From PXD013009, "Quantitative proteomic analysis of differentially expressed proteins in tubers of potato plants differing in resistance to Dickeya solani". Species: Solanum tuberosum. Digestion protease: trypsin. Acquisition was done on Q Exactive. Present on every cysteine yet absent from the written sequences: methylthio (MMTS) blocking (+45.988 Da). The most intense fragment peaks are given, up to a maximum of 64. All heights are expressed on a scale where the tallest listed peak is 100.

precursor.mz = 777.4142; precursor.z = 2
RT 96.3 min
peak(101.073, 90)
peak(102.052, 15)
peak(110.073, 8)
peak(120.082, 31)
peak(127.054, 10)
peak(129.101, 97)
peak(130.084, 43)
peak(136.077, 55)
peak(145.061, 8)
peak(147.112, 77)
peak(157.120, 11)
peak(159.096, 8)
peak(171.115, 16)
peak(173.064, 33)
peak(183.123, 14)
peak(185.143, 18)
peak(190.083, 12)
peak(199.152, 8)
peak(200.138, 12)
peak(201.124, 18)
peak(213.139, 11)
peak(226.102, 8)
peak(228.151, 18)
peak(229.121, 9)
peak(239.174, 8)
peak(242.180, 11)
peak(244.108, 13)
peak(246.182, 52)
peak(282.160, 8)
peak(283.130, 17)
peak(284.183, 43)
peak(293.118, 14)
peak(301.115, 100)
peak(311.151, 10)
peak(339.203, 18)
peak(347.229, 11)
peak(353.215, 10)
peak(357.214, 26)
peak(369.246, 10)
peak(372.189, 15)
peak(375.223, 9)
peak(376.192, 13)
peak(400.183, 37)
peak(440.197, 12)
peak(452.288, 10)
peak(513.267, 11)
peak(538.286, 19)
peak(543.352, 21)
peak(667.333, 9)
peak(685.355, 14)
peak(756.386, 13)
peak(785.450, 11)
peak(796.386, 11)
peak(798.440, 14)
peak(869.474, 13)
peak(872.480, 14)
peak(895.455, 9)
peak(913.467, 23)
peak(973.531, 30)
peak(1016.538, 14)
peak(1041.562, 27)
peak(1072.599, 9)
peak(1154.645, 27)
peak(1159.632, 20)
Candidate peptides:
- GDQVLKDIFYEVK (very strong, 99%)
Modifications: none | Elemental formula: C72H112N16O22 | Precursor mass error: +0.1 ppm | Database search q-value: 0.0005 | Order not fixed by the main ion series: G1-Q3
Ions assigned:
y_1: 147.11
y_2: 246.18
y_3: 375.22
y_4: 538.29
y_5: 685.36
y_6: 798.44
y_7: 913.47
y_8: 1041.56
y_9: 1154.65
b_3: 301.12
b_4: 400.18
b_5: 513.27
b_7: 756.39
b_8: 869.47
b_9: 1016.54
y_1-H2O: 129.10
y_1-NH3: 130.08
y_3-H2O: 357.21
y_7-H2O: 895.46
a_2: 145.06
a_4: 372.19
immonium F: 120.08
immonium Y: 136.08